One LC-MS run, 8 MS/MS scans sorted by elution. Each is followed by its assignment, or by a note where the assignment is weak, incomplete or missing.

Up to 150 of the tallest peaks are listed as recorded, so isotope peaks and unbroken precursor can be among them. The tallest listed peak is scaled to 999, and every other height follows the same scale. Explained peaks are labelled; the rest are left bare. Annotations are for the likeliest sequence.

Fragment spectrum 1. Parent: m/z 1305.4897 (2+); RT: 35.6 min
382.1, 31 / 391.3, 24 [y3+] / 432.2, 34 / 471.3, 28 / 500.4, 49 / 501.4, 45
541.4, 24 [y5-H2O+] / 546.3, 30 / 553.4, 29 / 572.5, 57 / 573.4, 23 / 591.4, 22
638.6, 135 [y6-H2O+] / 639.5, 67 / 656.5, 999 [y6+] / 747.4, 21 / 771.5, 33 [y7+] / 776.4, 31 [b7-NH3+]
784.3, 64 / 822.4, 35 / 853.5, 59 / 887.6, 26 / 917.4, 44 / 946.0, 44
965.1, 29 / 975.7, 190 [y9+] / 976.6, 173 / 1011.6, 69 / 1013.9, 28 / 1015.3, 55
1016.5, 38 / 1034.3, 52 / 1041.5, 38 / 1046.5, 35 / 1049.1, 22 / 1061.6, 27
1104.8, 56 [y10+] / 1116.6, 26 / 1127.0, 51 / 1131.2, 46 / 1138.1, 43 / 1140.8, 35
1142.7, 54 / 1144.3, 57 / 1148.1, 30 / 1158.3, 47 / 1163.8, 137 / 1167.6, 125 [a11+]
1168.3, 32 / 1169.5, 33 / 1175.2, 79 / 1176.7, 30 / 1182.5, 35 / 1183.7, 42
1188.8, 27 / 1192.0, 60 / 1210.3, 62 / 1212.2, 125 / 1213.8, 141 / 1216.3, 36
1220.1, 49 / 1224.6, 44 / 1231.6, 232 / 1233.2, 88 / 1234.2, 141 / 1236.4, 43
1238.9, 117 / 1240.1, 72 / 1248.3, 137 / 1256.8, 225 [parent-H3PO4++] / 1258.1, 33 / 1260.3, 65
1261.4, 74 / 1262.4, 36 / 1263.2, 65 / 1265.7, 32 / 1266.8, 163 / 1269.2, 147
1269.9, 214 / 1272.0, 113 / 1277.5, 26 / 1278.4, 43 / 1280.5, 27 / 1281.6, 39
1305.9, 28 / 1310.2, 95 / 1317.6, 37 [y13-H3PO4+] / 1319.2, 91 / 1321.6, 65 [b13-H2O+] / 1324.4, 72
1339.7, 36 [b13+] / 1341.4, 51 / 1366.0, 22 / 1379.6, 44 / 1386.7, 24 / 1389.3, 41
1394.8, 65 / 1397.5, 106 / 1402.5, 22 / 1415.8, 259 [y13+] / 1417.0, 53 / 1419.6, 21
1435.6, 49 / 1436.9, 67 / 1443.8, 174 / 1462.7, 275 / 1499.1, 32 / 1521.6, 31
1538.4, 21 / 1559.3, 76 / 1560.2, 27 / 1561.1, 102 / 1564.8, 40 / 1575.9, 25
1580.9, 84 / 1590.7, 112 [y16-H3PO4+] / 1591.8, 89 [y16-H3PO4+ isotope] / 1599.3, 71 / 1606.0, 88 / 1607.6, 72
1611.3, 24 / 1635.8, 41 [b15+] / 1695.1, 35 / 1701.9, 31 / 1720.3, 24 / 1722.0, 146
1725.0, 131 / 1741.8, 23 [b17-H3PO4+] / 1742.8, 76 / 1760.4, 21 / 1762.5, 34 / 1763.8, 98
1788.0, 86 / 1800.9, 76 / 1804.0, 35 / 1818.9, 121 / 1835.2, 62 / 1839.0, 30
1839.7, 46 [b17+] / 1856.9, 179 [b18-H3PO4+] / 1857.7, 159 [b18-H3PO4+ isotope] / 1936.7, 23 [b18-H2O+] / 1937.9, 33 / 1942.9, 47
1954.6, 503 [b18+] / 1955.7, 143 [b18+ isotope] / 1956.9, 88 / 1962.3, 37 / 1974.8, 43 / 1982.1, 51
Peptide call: NYAGEEEEEGSGSS[+79.9663]EGFDPPATDR 60%; NYAGEEEEEGSGS[+79.9663]SEGFDPPATDR 25%
Organism: Homo sapiens
Precursor neutral mass: 2608.965 Da

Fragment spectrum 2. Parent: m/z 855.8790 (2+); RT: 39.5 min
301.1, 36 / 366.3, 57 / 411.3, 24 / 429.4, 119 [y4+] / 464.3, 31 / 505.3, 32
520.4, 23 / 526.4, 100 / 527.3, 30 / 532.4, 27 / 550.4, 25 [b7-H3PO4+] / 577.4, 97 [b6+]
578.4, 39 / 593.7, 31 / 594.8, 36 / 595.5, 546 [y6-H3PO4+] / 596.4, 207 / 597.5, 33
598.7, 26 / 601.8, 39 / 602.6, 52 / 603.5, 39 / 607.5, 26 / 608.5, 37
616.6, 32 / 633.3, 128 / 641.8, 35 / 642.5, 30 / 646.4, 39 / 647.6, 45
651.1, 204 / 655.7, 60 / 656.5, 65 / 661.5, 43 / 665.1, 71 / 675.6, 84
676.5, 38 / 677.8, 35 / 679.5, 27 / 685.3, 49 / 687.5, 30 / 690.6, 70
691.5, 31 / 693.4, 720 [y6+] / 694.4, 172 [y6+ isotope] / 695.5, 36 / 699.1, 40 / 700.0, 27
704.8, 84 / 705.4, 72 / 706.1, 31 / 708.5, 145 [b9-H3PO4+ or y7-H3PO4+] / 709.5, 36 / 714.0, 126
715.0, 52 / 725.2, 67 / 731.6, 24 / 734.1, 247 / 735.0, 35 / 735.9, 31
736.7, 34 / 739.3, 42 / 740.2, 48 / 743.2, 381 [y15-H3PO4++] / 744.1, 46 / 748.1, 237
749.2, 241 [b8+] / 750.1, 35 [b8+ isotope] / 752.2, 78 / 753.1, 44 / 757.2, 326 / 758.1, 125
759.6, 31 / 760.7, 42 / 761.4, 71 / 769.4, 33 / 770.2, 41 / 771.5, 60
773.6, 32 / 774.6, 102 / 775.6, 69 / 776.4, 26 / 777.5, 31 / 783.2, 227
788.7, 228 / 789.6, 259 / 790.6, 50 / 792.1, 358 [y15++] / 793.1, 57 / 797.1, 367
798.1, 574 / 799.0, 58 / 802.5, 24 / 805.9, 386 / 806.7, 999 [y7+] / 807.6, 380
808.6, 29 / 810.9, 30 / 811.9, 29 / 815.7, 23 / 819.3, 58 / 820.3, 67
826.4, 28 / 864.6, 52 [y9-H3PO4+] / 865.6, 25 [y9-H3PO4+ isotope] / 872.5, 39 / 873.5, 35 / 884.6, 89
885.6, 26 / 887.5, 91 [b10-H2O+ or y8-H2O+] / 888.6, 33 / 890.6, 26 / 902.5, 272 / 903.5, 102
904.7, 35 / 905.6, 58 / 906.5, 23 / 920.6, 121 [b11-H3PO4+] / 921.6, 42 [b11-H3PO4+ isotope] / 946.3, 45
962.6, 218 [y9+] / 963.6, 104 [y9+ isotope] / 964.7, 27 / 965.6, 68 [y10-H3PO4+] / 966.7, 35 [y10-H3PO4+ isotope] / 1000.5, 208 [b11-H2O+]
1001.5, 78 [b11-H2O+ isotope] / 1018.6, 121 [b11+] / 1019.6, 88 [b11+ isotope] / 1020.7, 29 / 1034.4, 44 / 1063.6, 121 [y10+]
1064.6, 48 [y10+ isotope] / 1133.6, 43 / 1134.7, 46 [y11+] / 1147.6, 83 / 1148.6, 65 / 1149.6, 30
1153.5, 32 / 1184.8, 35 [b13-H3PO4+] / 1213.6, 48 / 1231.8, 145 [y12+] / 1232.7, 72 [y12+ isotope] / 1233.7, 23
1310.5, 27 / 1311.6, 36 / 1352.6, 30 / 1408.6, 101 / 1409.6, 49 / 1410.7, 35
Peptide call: GAPSS[+79.9663]PATGVLPS[+79.9663]PQGK 65%; GAPS[+79.9663]SPATGVLPS[+79.9663]PQGK 35%
Organism: Homo sapiens
Precursor neutral mass: 1709.743 Da

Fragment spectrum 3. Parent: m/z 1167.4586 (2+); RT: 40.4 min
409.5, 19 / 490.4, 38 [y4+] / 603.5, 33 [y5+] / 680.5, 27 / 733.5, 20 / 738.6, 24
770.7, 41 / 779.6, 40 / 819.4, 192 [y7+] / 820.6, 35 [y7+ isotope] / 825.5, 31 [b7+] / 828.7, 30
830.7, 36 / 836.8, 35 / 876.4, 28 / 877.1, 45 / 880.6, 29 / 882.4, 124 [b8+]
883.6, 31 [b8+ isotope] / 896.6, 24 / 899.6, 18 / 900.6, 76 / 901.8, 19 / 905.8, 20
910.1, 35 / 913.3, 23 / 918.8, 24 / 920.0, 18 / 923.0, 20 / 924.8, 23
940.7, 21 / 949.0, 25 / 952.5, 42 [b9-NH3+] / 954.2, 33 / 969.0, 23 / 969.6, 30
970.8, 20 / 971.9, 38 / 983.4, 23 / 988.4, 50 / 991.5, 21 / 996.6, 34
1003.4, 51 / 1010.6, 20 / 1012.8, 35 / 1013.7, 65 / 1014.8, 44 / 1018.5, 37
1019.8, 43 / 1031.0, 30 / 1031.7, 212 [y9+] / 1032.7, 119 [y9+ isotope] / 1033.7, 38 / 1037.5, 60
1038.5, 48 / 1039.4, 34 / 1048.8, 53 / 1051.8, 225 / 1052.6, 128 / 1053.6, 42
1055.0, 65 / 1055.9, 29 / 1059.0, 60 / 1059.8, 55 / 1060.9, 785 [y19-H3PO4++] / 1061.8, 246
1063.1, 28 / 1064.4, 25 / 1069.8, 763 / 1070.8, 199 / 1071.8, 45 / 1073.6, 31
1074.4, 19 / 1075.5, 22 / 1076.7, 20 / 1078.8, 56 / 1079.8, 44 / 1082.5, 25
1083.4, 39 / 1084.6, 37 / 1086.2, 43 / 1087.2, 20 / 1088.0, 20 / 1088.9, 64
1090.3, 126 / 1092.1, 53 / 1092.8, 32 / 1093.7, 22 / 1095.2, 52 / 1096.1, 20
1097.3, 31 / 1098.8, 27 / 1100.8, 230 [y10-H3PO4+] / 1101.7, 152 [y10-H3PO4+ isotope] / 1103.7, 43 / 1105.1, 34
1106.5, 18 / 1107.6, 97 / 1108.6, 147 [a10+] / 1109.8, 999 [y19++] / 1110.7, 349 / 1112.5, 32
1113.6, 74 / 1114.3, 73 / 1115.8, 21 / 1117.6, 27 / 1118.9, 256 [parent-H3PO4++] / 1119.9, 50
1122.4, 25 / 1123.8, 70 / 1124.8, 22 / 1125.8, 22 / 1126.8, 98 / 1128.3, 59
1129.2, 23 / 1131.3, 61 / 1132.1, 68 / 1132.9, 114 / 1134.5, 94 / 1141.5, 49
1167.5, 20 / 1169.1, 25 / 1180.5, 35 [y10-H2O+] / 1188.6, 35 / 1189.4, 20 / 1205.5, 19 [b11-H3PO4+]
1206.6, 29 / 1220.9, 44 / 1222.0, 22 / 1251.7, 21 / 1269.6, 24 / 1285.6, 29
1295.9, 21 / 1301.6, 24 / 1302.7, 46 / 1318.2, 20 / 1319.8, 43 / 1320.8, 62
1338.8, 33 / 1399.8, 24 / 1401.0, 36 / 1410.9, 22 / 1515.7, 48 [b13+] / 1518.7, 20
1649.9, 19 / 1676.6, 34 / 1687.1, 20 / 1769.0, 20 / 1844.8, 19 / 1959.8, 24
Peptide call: DTYSDRSGSS[+79.9663]S[+79.9663]PDSEITELK 60%; DTYSDRSGS[+79.9663]SS[+79.9663]PDSEITELK 20%
Precursor neutral mass: 2332.903 Da

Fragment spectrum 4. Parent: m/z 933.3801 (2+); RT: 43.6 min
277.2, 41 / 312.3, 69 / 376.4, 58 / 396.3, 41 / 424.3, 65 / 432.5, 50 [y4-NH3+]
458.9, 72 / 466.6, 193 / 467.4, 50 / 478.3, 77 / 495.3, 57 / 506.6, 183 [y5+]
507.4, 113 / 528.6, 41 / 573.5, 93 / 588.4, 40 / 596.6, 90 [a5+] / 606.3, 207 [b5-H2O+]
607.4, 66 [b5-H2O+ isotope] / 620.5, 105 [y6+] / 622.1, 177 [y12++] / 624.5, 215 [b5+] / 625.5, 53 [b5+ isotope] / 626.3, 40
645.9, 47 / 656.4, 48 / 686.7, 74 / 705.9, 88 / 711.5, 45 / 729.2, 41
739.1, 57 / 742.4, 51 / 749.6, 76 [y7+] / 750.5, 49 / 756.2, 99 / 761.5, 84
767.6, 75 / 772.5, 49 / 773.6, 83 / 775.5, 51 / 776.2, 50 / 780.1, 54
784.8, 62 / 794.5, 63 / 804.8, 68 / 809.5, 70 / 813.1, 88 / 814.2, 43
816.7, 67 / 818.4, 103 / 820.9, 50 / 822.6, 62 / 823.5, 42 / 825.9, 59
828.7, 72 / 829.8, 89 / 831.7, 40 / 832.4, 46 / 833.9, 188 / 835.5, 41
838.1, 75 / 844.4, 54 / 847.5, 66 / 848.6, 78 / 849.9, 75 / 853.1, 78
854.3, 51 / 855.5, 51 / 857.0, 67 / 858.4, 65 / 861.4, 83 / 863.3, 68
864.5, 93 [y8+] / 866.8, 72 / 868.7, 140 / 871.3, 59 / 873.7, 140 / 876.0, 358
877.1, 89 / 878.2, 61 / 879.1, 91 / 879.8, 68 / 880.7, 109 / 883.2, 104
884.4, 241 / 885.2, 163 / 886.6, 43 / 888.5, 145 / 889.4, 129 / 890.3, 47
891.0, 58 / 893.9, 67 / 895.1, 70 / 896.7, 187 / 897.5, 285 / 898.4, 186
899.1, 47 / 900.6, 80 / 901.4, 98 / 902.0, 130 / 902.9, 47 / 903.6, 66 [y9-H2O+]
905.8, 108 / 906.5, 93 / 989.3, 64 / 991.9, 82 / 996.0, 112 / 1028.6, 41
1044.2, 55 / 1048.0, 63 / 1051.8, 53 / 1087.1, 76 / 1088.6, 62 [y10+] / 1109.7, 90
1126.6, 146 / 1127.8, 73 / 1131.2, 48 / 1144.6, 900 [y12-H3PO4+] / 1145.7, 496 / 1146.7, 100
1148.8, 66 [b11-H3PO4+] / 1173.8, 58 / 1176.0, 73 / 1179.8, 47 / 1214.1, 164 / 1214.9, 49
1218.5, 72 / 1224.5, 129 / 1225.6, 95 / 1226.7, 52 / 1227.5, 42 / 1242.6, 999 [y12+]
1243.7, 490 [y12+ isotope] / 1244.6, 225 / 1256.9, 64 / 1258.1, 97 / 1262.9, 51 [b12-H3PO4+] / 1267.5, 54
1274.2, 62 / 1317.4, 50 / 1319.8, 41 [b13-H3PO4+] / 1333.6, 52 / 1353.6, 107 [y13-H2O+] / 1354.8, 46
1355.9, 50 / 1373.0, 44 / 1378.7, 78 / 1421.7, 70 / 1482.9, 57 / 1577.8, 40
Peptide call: VTFFEPGS[+79.9663]GDENGTSNK 95%
Modified residues: phosphorylation on S8
Intensity explained: 27%
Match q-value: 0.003
Organism: Homo sapiens
Precursor neutral mass: 1864.746 Da
Order not fixed by the main ion series: V1-E5, P6-G7, S8-G9, G13-K17

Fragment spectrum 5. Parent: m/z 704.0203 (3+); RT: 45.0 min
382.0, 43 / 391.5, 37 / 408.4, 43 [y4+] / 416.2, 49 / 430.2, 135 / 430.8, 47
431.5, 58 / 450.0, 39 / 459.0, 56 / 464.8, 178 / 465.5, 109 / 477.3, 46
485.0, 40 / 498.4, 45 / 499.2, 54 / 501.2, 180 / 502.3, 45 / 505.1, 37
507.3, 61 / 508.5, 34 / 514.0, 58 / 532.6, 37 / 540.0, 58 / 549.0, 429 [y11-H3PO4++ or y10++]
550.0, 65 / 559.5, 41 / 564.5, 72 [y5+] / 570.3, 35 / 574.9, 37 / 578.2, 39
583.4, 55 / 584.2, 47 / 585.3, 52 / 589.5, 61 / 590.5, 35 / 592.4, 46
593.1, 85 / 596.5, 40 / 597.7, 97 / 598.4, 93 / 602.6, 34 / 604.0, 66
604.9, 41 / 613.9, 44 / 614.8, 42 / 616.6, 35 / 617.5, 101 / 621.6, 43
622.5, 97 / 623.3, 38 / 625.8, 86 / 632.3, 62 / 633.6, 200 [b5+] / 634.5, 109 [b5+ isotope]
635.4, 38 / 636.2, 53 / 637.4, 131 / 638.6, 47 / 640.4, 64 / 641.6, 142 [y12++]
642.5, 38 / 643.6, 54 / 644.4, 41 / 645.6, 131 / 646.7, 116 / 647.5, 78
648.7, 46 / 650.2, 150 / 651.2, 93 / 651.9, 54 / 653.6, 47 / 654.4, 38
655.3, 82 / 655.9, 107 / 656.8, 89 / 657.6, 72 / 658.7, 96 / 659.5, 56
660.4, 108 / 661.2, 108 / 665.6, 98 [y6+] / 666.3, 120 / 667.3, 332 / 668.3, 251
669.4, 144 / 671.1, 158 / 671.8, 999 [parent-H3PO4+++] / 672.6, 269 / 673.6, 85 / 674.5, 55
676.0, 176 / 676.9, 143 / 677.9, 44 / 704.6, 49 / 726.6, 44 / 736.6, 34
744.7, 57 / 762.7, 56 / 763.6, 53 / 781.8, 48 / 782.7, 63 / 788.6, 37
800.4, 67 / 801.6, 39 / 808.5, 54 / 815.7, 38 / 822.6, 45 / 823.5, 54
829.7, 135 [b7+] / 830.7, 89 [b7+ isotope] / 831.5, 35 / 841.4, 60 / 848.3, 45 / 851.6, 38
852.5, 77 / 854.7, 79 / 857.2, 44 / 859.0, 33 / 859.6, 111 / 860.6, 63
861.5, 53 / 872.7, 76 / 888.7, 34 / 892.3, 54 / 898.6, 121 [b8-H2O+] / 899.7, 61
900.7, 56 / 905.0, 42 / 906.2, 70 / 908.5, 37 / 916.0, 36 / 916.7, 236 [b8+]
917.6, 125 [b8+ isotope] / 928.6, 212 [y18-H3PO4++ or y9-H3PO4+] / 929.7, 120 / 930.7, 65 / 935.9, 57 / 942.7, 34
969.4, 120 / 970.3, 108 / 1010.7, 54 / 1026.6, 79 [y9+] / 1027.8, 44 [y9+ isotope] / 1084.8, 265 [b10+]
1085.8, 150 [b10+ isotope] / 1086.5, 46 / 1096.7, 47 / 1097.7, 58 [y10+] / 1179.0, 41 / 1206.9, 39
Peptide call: RIDFTPVSPAPS[+79.9663]PTRGFGK 95%
Modified residues: phosphorylation on S12
Intensity explained: 28%
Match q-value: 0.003
Organism: Homo sapiens
Precursor neutral mass: 2109.039 Da
Order not fixed by the main ion series: R1-T5, P6-V7, P11-P13, G16-K19

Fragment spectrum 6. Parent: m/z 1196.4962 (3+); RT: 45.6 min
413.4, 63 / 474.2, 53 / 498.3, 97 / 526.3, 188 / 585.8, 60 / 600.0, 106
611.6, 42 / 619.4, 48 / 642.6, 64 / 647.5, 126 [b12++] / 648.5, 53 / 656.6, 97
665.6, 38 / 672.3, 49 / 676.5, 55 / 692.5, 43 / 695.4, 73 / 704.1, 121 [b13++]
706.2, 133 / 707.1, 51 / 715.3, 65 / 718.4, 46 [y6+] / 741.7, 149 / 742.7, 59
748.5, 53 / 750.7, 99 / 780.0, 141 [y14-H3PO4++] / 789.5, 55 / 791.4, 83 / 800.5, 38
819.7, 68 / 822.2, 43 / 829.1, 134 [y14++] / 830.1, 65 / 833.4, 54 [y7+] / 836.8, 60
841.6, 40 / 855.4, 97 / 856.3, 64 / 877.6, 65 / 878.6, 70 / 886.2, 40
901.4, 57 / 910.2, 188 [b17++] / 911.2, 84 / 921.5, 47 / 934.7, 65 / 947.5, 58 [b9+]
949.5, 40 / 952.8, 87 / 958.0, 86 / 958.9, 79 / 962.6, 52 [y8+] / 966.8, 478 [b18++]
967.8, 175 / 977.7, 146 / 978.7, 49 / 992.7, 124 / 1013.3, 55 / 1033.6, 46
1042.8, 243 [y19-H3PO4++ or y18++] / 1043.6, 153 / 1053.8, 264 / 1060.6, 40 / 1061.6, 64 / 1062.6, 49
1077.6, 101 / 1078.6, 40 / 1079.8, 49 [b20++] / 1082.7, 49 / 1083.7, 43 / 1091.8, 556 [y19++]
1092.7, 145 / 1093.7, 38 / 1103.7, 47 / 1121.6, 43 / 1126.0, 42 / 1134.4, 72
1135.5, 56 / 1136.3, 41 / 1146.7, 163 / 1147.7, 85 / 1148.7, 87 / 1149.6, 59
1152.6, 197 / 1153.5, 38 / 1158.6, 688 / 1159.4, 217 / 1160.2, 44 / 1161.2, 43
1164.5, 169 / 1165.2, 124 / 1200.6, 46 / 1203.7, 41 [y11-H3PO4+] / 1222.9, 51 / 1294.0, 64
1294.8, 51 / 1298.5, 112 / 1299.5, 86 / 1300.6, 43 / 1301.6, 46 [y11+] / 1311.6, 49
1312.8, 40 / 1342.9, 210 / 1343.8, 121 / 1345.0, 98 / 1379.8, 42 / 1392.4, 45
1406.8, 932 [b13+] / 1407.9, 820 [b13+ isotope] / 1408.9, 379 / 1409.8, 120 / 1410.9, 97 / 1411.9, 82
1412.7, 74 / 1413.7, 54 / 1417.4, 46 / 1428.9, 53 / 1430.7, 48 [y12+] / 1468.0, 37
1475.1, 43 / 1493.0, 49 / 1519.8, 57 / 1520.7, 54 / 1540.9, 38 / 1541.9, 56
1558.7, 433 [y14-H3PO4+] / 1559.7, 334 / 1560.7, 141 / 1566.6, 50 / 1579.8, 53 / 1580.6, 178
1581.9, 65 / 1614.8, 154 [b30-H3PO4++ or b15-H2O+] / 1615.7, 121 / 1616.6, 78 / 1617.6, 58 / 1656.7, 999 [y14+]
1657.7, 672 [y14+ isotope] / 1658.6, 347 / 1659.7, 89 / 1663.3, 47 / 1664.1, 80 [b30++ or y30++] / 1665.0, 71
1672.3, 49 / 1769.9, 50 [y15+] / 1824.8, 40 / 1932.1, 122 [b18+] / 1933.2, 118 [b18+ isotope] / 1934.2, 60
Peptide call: M[+15.9949]LPHAPGVQM[+15.9949]QAIPEDAIPEES[+79.9663]GDEDEDDPDK 98%
Modified residues: oxidation on M1, oxidation on M10 and phosphorylation on S22
Intensity explained: 38%
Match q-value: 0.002
Organism: Homo sapiens
Precursor neutral mass: 3586.467 Da
Order not fixed by the main ion series: M1-Q9, M10-A12, P14-A17, P19-E20, S22-D24, E27-K32

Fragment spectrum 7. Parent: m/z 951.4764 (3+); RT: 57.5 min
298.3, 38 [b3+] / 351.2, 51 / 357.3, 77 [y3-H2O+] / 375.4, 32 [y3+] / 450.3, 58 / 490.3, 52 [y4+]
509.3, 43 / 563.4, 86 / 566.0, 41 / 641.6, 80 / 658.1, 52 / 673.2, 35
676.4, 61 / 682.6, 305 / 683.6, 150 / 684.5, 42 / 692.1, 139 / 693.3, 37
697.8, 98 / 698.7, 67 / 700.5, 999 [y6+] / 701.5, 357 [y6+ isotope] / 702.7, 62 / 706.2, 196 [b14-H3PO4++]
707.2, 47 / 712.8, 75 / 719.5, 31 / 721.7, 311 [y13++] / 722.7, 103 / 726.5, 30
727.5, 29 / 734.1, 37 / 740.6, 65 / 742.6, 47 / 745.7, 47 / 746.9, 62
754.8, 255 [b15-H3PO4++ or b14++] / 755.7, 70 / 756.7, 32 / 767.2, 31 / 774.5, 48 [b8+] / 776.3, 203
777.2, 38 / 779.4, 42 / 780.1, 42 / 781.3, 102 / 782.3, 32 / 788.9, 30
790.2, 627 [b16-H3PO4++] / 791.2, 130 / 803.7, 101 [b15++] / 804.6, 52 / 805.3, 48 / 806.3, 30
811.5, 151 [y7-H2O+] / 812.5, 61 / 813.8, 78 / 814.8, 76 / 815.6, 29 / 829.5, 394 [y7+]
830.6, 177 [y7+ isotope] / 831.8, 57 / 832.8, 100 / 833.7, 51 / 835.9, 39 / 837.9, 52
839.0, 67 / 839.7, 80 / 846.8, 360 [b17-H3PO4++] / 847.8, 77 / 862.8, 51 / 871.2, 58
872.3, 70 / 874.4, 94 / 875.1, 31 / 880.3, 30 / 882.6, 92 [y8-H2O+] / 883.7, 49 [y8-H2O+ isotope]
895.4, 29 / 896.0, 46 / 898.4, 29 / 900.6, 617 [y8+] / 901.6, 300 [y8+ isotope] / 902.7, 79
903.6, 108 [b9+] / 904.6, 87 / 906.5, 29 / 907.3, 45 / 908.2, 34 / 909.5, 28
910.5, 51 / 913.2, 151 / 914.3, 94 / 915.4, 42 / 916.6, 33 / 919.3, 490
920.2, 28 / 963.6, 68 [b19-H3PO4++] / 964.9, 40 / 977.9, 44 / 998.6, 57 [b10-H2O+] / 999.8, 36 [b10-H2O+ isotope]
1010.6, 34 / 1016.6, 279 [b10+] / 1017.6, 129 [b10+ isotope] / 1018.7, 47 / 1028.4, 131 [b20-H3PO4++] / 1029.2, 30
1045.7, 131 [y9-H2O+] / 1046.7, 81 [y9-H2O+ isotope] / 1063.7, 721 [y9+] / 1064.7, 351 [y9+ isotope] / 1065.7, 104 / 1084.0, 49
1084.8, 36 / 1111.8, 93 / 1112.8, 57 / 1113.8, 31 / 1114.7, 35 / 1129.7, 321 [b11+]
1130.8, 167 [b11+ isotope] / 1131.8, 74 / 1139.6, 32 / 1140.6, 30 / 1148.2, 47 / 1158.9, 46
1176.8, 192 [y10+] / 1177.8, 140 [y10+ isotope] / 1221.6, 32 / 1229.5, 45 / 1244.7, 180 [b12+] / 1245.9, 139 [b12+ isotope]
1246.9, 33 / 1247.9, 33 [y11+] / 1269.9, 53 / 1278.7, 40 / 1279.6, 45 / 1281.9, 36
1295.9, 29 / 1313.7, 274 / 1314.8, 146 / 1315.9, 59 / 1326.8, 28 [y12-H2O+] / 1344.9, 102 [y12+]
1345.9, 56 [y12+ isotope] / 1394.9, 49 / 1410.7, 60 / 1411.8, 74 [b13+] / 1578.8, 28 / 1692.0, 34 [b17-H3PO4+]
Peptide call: LPSPPGPQELLDS[+79.9663]PPALYAEPLDSLR 99%
Modified residues: phosphorylation on S13
Intensity explained: 56%
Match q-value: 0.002
Organism: Homo sapiens
Precursor neutral mass: 2851.407 Da
Order not fixed by the main ion series: L1-S3, P4-Q8, P21-L22, S24-R26

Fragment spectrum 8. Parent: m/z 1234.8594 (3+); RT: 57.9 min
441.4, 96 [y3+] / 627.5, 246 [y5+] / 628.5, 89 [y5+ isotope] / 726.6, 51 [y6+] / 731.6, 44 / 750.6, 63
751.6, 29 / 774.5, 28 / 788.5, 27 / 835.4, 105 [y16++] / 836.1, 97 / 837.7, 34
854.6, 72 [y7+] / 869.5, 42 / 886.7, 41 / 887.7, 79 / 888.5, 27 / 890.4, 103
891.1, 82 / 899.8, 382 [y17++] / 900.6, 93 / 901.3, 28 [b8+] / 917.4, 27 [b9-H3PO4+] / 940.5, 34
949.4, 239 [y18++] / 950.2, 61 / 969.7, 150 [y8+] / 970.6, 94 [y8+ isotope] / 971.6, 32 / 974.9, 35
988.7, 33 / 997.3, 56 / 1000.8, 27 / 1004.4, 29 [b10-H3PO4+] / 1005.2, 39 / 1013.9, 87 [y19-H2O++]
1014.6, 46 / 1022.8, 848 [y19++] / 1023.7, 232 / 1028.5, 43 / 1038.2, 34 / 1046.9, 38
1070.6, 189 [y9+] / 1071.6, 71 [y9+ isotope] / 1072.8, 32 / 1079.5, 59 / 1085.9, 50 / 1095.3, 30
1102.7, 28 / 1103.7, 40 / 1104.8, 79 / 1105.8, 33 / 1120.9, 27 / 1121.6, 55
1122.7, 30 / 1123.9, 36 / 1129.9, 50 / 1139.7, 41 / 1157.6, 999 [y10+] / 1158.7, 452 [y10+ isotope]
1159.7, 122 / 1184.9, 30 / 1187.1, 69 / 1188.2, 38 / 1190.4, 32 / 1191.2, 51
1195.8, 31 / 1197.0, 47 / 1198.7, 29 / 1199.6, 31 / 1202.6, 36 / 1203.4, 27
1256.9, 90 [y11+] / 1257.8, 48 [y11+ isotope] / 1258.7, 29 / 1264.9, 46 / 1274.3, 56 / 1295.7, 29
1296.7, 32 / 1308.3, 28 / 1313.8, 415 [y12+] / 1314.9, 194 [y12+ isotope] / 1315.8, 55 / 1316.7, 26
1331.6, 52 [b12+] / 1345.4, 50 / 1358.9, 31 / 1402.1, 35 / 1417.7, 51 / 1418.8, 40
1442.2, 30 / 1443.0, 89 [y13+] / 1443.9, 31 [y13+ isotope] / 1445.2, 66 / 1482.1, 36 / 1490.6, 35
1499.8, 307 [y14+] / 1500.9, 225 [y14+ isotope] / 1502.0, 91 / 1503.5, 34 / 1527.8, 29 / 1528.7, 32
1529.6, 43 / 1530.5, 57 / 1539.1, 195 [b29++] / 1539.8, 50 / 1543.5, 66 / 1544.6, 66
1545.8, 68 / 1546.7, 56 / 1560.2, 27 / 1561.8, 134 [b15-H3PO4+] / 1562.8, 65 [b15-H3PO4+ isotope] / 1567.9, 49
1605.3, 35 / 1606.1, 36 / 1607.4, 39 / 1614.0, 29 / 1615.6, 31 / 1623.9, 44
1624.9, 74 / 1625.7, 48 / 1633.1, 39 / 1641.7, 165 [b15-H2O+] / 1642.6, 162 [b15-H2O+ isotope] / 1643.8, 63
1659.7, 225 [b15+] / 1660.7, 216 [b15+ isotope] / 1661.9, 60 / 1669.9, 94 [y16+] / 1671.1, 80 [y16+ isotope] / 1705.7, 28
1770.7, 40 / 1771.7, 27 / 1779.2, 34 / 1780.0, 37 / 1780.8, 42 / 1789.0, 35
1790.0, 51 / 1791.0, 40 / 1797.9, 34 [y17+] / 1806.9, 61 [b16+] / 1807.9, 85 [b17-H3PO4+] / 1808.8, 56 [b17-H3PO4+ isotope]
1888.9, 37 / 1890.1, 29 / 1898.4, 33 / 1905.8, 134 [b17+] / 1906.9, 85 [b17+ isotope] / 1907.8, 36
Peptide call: TDADS[+79.9663]ESDNSDNNTIFVQGLGEGVSTDQVGEFFK 35%; TDADSES[+79.9663]DNSDNNTIFVQGLGEGVSTDQVGEFFK 30%; TDADSESDNS[+79.9663]DNNTIFVQGLGEGVSTDQVGEFFK 25%
Organism: Homo sapiens
Precursor neutral mass: 3701.556 Da

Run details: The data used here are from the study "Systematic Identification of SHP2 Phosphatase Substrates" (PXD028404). The sample originates from Homo sapiens. The study identifies direct substrates of the tyrosine phosphatase SHP2 (PTPN11) by combining three phosphoproteomic experiments in SHP2-knockout HEK293 cells re-expressing wild-type or substrate-trapping (C459S/D425A) SHP2 after EGF stimulation. The experiments are pull-down of the trapping mutant complex, global phosphotyrosine profiling, and an in vitro dephosphorylation assay of vanadate-released trapped substrates. DOK1 pull-downs were used for validation. Sample conditions: strain: HEK293 SHP2 knockout; material: cells; genotype: wild-type SHP2; treatment: EGF. Cleaved with trypsin. The measurements used LTQ Orbitrap Velos as the mass spectrometer and CID for fragmentation. Fragment masses are of low resolution, good to about 0.5 m/z.